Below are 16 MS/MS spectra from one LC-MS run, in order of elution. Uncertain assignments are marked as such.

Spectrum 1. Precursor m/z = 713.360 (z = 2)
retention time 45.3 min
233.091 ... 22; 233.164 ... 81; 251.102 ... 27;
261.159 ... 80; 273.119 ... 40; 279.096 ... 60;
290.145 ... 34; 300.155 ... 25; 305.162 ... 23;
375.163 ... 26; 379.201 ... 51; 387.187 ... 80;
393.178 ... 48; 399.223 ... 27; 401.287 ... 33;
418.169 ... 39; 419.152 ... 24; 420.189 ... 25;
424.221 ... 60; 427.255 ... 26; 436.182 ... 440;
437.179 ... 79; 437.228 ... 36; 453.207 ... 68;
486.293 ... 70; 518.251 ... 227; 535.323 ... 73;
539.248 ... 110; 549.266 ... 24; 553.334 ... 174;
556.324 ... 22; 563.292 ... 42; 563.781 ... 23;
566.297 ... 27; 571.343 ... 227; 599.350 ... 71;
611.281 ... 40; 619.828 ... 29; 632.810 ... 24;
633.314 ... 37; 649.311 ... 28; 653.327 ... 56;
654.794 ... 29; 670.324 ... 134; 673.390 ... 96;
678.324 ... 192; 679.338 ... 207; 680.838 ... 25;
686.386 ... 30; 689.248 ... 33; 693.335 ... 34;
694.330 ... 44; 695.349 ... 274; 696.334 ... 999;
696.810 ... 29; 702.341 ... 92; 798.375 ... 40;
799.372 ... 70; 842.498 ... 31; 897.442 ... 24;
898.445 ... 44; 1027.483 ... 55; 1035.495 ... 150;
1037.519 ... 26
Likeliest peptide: not identified

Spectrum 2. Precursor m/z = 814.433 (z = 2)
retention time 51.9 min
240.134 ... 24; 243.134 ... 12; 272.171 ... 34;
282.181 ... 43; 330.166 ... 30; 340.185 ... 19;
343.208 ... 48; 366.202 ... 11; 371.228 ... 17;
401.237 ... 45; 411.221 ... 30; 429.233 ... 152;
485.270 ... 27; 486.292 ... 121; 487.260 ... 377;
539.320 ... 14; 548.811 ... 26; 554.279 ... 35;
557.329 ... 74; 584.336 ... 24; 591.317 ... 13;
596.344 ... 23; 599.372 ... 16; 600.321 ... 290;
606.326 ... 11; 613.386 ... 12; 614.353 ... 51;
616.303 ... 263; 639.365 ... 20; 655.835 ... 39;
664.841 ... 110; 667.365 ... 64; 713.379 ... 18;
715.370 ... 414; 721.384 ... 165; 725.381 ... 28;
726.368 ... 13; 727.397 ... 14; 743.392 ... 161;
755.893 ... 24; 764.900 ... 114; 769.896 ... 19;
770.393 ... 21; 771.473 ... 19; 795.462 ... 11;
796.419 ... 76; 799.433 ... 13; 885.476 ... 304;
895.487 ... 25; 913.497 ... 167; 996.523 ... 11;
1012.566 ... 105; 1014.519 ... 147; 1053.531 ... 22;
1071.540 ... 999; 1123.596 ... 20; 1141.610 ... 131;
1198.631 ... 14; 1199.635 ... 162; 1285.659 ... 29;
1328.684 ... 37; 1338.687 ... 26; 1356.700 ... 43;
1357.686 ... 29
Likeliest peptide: VSLEKGEAVVEGSAPR (confidence 99%)
Calculated mass: 1626.8577 Da
Share of listed intensity explained: 89%
Annotated peaks: 243.134 is int. LE, 272.171 is y2, 282.181 is b3-H2O, 330.166 is int. SLE, 343.208 is y3, 371.228 is int. LEK, 401.237 is a4, 411.221 is b4-H2O, 429.233 is b4, 487.260 is y5, 539.320 is b5-H2O, 557.329 is b5, 596.344 is b6-H2O, 600.321 is y12²⁺, 614.353 is b6, 616.303 is y6, 655.835 is y13-H2O²⁺, 664.841 is y13²⁺, 715.370 is y7, 721.384 is y14²⁺, 725.381 is b7-H2O, 726.368 is b7-NH3, 743.392 is b7, 755.893 is y15-H2O²⁺, 764.900 is y15²⁺, 796.419 is b8-H2O, 885.476 is y9, 895.487 is b9-H2O, 913.497 is b9, 1012.566 is b10, 1014.519 is y10, 1053.531 is y11-H2O, 1071.540 is y11, 1123.596 is b11-H2O, 1141.610 is b11, 1198.631 is b12, 1199.635 is y12, 1285.659 is b13, 1328.684 is y13, 1338.687 is b14-H2O, 1356.700 is b14

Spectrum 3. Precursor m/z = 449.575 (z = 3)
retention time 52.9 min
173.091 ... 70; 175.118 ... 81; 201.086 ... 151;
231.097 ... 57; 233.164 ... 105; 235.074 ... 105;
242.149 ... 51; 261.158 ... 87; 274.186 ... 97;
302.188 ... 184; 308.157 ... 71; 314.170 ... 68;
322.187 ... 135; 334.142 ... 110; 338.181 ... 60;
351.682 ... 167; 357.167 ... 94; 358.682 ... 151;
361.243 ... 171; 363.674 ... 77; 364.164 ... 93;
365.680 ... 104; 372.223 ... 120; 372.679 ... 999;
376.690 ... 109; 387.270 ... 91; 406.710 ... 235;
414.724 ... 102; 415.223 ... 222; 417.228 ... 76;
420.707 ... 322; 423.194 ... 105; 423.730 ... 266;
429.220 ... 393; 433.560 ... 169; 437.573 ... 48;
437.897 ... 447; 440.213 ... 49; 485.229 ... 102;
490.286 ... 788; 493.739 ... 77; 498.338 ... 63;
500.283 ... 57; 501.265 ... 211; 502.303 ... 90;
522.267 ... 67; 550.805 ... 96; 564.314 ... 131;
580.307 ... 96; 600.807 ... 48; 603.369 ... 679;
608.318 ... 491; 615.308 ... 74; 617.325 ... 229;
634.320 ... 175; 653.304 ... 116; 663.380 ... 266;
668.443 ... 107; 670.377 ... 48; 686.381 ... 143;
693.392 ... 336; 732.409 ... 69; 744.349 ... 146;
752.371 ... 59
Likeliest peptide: KSGVENELETLK (confidence 99%)
Calculated mass: 1345.7089 Da
Share of listed intensity explained: 47%
Annotated peaks: 231.097 is int. ET, 302.188 is y5²⁺, 308.157 is b6²⁺, 361.243 is y3, 363.674 is b7-H2O²⁺, 364.164 is b7-NH3²⁺, 372.223 is b4, 372.679 is b7²⁺, 414.724 is y7-H2O²⁺, 420.707 is b8-NH3²⁺, 423.730 is y7²⁺, 429.220 is b8²⁺, 485.229 is b9-NH3²⁺, 490.286 is y4, 493.739 is b9²⁺, 501.265 is b5, 600.807 is b11²⁺, 603.369 is y5, 615.308 is b6, 732.409 is y6, 744.349 is b7

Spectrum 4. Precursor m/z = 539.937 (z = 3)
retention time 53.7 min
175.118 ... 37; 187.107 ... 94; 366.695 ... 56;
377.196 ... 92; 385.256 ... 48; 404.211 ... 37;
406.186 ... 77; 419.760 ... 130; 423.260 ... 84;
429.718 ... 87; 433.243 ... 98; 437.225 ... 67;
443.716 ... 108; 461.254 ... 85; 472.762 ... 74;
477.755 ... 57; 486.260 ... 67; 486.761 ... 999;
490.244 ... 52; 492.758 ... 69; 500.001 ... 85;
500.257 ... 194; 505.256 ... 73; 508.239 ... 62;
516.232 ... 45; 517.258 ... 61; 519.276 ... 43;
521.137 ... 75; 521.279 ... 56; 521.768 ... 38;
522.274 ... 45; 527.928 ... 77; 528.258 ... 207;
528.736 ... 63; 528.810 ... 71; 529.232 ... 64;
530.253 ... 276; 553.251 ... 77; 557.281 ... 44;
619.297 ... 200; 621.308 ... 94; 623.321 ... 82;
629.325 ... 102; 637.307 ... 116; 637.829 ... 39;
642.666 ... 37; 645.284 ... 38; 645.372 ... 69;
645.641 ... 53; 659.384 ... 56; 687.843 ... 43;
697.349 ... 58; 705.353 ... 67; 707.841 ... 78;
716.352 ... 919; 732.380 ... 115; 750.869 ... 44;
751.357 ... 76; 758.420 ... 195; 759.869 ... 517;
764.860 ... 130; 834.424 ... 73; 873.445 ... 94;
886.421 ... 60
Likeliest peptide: no confident match

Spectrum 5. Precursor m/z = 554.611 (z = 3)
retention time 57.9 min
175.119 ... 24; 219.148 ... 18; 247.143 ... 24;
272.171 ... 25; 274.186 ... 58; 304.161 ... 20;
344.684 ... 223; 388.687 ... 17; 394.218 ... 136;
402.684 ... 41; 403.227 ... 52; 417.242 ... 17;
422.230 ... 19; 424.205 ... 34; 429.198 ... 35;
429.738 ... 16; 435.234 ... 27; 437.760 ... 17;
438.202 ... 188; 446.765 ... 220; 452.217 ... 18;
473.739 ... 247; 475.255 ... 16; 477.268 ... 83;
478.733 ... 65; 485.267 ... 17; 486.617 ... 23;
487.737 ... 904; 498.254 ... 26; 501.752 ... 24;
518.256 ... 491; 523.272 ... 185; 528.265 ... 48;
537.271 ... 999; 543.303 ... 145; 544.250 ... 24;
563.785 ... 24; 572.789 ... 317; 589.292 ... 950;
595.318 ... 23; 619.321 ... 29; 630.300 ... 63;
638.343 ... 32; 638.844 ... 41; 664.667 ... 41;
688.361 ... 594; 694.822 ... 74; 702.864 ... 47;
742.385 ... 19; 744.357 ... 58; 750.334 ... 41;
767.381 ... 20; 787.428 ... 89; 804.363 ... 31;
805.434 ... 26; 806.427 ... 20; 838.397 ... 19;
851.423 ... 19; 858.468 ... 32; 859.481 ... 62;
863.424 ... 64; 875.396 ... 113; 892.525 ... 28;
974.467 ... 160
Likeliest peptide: none found

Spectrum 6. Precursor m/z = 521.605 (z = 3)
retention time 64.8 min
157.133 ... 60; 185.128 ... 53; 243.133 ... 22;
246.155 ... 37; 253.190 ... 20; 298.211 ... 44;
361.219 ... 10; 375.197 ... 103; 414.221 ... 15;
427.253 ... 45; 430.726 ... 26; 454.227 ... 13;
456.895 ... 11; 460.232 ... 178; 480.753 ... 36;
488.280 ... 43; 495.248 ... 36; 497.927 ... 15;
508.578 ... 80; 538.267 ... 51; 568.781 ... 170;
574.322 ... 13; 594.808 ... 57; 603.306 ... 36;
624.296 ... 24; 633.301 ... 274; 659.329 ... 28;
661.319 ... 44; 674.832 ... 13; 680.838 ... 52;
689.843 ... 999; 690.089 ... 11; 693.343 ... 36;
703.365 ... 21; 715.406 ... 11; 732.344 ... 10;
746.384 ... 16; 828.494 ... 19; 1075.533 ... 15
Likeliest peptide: ALLEFEKEDLEAR (confidence 99%)
Calculated mass: 1561.7988 Da
Share of listed intensity explained: 90%
Annotated peaks: 157.133 is a2, 185.128 is b2, 243.133 is int. LE, 246.155 is y2, 298.211 is b3, 375.197 is y3, 427.253 is b4, 430.726 is y7²⁺, 460.232 is y11³⁺, 480.753 is b8²⁺, 488.280 is y4, 495.248 is y8²⁺, 497.927 is y12³⁺, 538.267 is b9²⁺, 568.781 is y9²⁺, 574.322 is b5, 594.808 is b10²⁺, 603.306 is y5, 624.296 is y10-H2O²⁺, 633.301 is y10²⁺, 659.329 is b11²⁺, 680.838 is y11-H2O²⁺, 689.843 is y11²⁺, 703.365 is b6, 732.344 is y6, 746.384 is y12²⁺, 1075.533 is b9

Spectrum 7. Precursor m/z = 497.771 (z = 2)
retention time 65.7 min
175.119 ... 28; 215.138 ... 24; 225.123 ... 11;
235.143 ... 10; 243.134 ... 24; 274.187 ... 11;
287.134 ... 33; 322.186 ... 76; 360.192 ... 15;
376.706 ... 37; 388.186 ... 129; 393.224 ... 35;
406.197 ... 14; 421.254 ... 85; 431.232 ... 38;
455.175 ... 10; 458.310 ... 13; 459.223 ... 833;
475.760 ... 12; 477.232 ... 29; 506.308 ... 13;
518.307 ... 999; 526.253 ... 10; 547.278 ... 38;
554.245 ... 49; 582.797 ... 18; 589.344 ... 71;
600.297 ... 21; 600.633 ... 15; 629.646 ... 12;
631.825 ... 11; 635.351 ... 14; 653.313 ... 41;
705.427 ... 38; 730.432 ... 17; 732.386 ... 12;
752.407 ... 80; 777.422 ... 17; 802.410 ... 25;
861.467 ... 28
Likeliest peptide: ELYAPFVR (confidence 95%)
Calculated mass: 993.5284 Da
Share of listed intensity explained: 80%
Annotated peaks: 175.119 is y1, 215.138 is a2, 225.123 is b2-H2O, 243.134 is b2, 274.187 is y2, 376.706 is y6²⁺, 388.186 is b3-H2O, 406.197 is b3, 421.254 is y3, 459.223 is b4-H2O, 477.232 is b4, 518.307 is y4, 589.344 is y5, 752.407 is y6, 802.410 is b7-H2O

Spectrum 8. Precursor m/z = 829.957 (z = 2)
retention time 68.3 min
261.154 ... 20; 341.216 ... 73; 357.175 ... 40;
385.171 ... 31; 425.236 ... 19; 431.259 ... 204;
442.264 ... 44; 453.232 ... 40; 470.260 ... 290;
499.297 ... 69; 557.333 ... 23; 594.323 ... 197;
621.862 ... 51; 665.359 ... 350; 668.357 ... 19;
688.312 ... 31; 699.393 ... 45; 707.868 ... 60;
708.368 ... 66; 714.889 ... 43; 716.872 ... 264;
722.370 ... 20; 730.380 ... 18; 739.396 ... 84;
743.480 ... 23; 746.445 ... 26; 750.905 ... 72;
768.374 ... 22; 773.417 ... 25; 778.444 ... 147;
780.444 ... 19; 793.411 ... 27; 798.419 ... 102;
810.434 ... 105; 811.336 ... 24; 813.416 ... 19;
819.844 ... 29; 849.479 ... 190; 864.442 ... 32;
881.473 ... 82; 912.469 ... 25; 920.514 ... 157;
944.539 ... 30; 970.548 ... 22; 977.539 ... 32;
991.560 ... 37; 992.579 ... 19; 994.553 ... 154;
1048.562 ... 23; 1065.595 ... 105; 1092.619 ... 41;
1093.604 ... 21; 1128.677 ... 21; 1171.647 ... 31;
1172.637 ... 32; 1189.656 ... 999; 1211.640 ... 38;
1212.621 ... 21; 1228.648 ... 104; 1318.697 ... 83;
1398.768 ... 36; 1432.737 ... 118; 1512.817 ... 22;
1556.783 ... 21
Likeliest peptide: no reliable match

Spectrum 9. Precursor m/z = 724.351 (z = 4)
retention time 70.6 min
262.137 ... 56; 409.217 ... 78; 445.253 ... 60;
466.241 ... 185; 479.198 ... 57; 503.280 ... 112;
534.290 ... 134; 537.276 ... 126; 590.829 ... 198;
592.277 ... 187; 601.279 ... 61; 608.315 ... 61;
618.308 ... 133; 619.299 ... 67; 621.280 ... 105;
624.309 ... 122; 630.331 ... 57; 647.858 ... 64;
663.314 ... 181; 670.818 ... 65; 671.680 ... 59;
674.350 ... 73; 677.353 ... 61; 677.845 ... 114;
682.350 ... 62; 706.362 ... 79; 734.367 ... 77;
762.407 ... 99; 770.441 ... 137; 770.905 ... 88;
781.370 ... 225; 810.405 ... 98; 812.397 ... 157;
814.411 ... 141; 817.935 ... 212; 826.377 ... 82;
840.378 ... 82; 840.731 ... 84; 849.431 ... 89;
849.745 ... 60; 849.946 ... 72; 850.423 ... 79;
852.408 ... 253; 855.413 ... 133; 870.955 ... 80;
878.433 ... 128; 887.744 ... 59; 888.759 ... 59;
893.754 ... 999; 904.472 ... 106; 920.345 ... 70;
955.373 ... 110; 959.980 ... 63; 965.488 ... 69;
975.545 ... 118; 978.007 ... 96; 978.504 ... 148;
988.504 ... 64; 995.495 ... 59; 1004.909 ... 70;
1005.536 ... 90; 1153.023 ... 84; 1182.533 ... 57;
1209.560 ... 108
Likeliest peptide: unidentified

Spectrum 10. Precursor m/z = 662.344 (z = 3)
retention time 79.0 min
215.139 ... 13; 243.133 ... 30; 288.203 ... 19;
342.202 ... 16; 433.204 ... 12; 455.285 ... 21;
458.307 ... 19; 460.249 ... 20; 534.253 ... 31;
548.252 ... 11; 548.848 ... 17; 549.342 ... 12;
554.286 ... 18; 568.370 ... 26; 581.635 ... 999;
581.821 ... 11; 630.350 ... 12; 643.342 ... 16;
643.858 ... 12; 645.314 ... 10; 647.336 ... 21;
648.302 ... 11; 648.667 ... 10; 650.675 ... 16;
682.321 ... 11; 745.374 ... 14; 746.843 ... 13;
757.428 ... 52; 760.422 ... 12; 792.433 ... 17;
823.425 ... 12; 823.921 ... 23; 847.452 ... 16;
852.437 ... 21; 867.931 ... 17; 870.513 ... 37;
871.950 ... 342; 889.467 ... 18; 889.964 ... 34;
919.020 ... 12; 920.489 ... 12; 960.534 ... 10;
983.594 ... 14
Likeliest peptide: LEPPAPLDKDLYELTDR (confidence 30%)
Annotated peaks: 215.139 is a2, 243.133 is b2, 581.635 is y15³⁺, 823.425 is y14²⁺, 823.921 is y14²⁺+i, 871.950 is y15²⁺

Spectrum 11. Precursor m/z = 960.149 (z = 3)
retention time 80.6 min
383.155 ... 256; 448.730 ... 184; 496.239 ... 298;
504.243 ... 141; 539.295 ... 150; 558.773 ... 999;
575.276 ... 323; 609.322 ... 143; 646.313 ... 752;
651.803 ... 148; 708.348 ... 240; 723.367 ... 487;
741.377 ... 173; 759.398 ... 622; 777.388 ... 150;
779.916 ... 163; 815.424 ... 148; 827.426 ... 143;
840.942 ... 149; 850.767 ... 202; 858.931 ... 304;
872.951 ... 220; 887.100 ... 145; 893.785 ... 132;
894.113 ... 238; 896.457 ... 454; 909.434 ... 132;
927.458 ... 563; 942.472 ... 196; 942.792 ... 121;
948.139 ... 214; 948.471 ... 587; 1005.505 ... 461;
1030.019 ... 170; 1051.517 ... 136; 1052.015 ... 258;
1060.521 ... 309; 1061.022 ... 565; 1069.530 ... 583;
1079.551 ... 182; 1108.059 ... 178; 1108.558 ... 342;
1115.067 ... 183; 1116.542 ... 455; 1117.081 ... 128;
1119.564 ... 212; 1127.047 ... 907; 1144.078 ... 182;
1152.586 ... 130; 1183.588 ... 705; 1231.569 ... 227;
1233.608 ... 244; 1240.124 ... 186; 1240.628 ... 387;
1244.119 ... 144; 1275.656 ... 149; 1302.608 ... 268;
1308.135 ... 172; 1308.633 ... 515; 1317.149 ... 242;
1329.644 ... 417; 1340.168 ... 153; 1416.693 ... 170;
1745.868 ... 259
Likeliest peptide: QAEALLDQGVHSTIIADGYHLAAEEAR (confidence 99%)
Calculated mass: 2877.4257 Da
Share of listed intensity explained: 81%
Annotated peaks: 383.155 is b4-NH3, 448.730 is y8²⁺, 496.239 is b5-NH3, 504.243 is y4, 558.773 is y10²⁺, 575.276 is y5, 609.322 is b6-NH3, 646.313 is y6, 651.803 is y12²⁺, 708.348 is y13²⁺, 723.367 is b7-H2O, 741.377 is b7, 759.398 is y7, 779.916 is b15-H2O²⁺, 815.424 is y15²⁺, 850.767 is y24³⁺, 858.931 is y16²⁺, 872.951 is b17-H2O²⁺, 893.785 is y25³⁺, 894.113 is y25³⁺+i, 896.457 is y8, 909.434 is b9-NH3, 927.458 is y17²⁺, 1005.505 is y19²⁺, 1051.517 is b20-H2O²⁺, 1052.015 is b20-NH3²⁺, 1060.521 is b20²⁺, 1061.022 is y20-NH3²⁺, 1069.530 is y20²⁺, 1108.059 is b21-H2O²⁺, 1108.558 is b21-NH3²⁺, 1116.542 is y10, 1127.047 is y21²⁺, 1144.078 is b22-NH3²⁺, 1152.586 is b22²⁺, 1183.588 is y22²⁺, 1231.569 is y11, 1240.124 is y23²⁺, 1240.628 is y23²⁺+i, 1244.119 is b24-NH3²⁺, 1275.656 is y24²⁺, 1302.608 is y12, 1308.135 is b25-H2O²⁺, 1308.633 is b25-NH3²⁺, 1317.149 is b25²⁺, 1340.168 is y25²⁺, 1745.868 is b17-NH3

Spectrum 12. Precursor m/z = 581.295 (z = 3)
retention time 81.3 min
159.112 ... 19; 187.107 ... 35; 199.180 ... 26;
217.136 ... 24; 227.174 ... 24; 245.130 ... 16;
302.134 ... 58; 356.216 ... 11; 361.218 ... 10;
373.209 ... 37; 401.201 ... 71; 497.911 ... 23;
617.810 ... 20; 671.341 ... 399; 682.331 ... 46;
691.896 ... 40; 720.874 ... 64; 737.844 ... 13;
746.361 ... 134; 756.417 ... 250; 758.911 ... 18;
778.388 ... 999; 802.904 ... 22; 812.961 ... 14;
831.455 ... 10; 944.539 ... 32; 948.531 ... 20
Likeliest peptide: SVDVPLSIDDFEHIR (confidence 60%)
Annotated peaks: 159.112 is a2, 187.107 is b2, 302.134 is b3, 373.209 is a4, 401.201 is b4, 671.341 is y11²⁺, 720.874 is y12²⁺, 778.388 is y13²⁺

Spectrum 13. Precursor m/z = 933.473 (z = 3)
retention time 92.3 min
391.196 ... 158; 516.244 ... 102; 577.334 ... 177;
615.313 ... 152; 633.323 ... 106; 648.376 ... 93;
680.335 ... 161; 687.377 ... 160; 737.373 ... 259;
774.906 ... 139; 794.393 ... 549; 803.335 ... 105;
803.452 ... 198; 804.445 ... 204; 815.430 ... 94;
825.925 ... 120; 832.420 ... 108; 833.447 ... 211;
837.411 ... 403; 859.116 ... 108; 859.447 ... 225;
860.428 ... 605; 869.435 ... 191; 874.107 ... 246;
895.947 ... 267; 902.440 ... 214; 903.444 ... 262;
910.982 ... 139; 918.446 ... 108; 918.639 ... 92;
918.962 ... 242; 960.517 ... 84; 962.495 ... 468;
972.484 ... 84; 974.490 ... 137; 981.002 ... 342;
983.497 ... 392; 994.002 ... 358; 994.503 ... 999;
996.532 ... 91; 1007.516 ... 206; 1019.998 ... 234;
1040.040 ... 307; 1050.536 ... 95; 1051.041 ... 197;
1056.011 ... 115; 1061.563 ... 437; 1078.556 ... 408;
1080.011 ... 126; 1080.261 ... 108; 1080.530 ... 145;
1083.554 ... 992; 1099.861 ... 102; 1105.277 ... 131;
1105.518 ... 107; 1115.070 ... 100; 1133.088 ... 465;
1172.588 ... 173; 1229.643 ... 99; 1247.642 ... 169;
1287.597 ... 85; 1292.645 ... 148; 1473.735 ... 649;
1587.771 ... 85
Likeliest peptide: TLDGFVSIEVNPLLAHETEASISEAR (confidence 90%)
Calculated mass: 2797.4134 Da
Share of listed intensity explained: 27%
Annotated peaks: 391.196 is int. GFVS, 516.244 is b5-H2O, 615.313 is b6-H2O, 633.323 is b6, 815.430 is b8-H2O, 833.447 is b8, 860.428 is y16-H2O²⁺, 869.435 is y16²⁺, 974.490 is y18-H2O²⁺, 983.497 is y18²⁺, 1040.040 is y19²⁺, 1083.554 is y20²⁺, 1133.088 is y21²⁺, 1292.645 is y24²⁺

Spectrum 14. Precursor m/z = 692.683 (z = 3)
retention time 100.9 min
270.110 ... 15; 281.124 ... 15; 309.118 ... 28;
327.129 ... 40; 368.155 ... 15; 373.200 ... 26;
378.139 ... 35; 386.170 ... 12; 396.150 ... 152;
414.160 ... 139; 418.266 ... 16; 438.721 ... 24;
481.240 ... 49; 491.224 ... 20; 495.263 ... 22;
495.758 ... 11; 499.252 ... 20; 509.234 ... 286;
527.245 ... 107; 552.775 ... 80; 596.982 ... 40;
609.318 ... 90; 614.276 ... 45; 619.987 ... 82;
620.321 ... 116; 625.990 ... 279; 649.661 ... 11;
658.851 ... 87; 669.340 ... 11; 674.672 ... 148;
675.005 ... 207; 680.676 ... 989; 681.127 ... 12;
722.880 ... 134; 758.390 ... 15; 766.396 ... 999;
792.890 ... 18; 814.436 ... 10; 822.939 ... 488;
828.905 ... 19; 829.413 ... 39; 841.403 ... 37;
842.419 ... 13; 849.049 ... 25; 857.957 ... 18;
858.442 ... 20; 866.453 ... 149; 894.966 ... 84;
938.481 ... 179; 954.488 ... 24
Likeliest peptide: EASGSISQVIDLMDRLEGR (confidence 99%)
Calculated mass: 2075.0317 Da
Share of listed intensity explained: 56%
Annotated peaks: 270.110 is b3-H2O, 327.129 is b4-H2O, 373.200 is y6²⁺, 414.160 is b5-H2O, 438.721 is y7²⁺, 495.263 is y8²⁺, 527.245 is b6-H2O, 552.775 is y9²⁺, 596.982 is y16³⁺, 609.318 is y10²⁺, 614.276 is b7-H2O, 625.990 is y17³⁺, 658.851 is y11²⁺, 722.880 is y12²⁺, 766.396 is y13²⁺, 792.890 is b15-H2O²⁺, 822.939 is y14²⁺, 841.403 is b9-H2O, 866.453 is y15²⁺, 894.966 is y16²⁺, 938.481 is y17²⁺, 954.488 is b10-H2O

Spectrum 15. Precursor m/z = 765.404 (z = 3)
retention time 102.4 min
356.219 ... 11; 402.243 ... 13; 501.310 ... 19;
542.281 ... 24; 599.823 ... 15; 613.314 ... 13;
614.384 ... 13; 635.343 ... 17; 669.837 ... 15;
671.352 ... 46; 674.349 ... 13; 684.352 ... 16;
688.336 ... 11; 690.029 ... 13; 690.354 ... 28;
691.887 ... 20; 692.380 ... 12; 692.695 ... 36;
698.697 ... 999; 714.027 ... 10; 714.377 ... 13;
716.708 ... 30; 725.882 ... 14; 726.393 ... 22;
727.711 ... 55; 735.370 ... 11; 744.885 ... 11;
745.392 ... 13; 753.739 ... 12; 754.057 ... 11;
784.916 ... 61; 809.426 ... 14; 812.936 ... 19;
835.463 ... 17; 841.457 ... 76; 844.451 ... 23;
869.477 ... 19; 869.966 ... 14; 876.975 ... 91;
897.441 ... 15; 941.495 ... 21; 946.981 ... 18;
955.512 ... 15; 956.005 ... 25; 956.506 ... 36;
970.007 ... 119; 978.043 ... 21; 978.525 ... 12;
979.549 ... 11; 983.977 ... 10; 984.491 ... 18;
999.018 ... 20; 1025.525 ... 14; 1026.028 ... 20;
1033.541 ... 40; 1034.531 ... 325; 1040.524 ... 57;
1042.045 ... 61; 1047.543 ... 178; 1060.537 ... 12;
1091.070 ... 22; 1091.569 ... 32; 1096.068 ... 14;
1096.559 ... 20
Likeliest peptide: ISPSGDLSGSVHSLLDDLVQVR (confidence 90%)
Calculated mass: 2293.1914 Da
Share of listed intensity explained: 49%
Annotated peaks: 402.243 is y3, 501.310 is y4, 698.697 is y20³⁺, 725.882 is b15²⁺, 727.711 is y21³⁺, 812.936 is y15²⁺, 844.451 is y7, 869.477 is y16²⁺, 897.441 is b18²⁺, 946.981 is b19²⁺, 955.512 is y18²⁺, 999.018 is y19²⁺, 1047.543 is y20²⁺, 1060.537 is b21²⁺, 1091.070 is y21²⁺, 1091.569 is y21²⁺+i

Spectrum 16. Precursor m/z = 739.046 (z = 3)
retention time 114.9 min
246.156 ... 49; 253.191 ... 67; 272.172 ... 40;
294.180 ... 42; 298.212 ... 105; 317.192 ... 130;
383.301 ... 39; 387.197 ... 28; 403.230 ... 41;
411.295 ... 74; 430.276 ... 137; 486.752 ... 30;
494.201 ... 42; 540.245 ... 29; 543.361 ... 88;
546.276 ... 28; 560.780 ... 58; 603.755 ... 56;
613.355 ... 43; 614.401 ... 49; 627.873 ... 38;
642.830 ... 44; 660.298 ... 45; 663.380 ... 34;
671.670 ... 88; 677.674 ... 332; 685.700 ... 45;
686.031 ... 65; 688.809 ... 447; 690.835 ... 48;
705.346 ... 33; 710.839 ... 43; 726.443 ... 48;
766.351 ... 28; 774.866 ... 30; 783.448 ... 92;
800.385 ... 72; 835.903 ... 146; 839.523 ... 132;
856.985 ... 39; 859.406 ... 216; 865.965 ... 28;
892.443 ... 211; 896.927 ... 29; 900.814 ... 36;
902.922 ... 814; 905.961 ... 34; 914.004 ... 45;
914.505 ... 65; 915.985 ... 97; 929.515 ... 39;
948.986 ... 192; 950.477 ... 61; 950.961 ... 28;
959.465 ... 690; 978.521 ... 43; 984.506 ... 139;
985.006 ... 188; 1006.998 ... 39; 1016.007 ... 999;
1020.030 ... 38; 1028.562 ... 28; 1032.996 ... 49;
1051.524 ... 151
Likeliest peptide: IAILSDILGIEDHLGDMDFK (confidence 50%); alternatively IAILSDILGLEDHLGDMDFK (confidence 50%)
Annotated peaks (best match): 294.180 is y2, 298.212 is b3, 383.301 is a4, 411.295 is b4, 540.245 is y4, 603.755 is y10²⁺, 613.355 is b6, 660.298 is y11²⁺, 677.674 is y18³⁺, 688.809 is y12²⁺, 726.443 is b7, 839.523 is b8, 859.406 is y15²⁺, 902.922 is y16²⁺, 959.465 is y17²⁺, 1006.998 is y18-H2O²⁺, 1016.007 is y18²⁺, 1051.524 is y19²⁺

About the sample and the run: Proteolytic enzyme: trypsin. Fragmentation: CID; instrument: LTQ Orbitrap Velos.